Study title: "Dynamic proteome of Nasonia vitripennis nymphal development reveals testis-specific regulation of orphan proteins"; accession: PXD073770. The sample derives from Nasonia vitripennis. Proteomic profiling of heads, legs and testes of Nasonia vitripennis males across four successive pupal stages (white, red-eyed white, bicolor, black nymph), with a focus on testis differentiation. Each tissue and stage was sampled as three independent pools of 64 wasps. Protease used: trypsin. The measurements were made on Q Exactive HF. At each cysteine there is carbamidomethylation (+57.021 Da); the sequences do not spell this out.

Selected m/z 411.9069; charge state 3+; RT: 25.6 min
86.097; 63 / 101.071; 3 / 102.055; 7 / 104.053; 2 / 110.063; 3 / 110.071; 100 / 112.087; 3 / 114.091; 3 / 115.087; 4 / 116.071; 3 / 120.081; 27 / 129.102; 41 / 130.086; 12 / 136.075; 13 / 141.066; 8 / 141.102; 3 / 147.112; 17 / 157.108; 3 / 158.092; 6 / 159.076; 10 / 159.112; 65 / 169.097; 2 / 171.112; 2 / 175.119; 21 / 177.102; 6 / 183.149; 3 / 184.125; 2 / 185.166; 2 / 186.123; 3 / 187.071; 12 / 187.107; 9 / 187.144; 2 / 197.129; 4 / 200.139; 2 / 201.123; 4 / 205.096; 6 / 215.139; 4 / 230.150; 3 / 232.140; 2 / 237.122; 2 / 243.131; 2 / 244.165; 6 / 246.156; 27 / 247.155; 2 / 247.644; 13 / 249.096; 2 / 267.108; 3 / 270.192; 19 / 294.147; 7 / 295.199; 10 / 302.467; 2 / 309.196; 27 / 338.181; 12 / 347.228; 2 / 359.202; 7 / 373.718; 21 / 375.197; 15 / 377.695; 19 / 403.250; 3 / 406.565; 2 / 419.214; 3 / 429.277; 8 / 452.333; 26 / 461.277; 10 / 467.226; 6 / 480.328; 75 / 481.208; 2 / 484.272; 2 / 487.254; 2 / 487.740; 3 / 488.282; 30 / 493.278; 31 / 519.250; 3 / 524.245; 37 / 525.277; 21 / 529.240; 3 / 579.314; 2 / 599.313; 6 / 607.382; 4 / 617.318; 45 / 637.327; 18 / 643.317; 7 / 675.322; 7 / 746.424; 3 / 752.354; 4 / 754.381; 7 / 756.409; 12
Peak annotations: 86.097 (immonium L/I); 102.055 (immonium E); 110.071 (immonium H); 112.087 (immonium R-NH3); 157.108 (y1-H2O); 158.092 (y1-NH3); 175.119 (y1); 184.125 (b3++); 215.139 (int(EI-CO)); 243.131 (int(EI)); 246.156 (y2); 249.096 (int(HE-H2O)); 267.108 (int(HE)); 270.192 (b2); 309.196 (b5++); 373.718 (b6++); 375.197 (y3); 377.695 (y6++); 452.333 (a4); 480.328 (b4); 488.282 (y4); 493.278 (int(LHEI)); 599.313 (y5-H2O); 617.318 (y5); 746.424 (b6); 754.381 (y6)
Interpretation: RIPLHEIEAR - confident
Modifications: none | Molecular formula: C54H92N18O15 | Calculated mass: 1232.6990 Da | Precursor mass error: -0.1 ppm | Explained intensity: 53% | Backbone bonds with an ion: 8 of 9 | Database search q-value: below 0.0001 | Source protein: Mitochondrial-processing peptidase subunit beta (100115333, A0A7M6UG10) | Observed mass: 1232.699 Da | Order taken from the database: R1-I2